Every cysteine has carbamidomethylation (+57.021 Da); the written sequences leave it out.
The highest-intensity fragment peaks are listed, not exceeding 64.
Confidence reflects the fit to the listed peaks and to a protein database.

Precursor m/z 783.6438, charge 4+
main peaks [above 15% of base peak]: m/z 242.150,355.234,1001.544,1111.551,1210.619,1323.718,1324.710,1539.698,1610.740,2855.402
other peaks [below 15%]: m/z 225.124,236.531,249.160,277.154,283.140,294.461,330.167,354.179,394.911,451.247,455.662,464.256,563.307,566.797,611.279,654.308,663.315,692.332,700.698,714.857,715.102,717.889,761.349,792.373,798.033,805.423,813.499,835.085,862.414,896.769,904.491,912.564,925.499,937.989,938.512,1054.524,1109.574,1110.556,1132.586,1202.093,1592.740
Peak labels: y6 = 805.423 | y7 = 904.491 | y8 = 1001.544 | y9 = 1132.586 | y9^2+ = 566.797 | y17^2+ = 937.989 | y27 = 2855.402 | b2 = 277.154 | b16-18^2+ = 792.373 | a2 = 249.160 | internal-PAN = 283.140 | internal-PANA = 354.179
Proposed sequence: LYPANATTNSSHGVTSVDAIMPVLERMEK (high)
Modified residues: none
Calculated mass: 3130.5427 Da
Mass error: +1.1 ppm
Matched intensity: 34%
Bonds covered: 6 of 28
Observed mass: 3130.546 Da

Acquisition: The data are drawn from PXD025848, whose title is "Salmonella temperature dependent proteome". The sample material stems from Salmonella enterica subsp. enterica serovar Typhimurium str. 14028S. Recorded for this sample: strain: 14028s (NCTC 12023); genotype: wild type; material: whole cell lysate; treatment: growth temperature 20 °C; medium: LB medium. The digesting enzyme was trypsin. Instrument: Q Exactive.